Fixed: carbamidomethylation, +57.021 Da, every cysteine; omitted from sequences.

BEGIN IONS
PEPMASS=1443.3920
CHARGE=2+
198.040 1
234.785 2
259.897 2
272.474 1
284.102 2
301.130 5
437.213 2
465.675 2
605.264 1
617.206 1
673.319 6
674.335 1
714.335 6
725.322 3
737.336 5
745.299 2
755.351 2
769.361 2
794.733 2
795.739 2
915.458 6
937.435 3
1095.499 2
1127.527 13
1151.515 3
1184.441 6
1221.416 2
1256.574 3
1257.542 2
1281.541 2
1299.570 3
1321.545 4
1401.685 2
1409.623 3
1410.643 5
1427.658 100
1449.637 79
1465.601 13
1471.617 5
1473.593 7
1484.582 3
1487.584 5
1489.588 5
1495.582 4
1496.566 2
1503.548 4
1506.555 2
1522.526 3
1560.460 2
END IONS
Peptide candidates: none found

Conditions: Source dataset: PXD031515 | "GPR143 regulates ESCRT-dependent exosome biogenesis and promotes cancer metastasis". Origin (species): Homo sapiens. What were the spectra measured on? Q Exactive.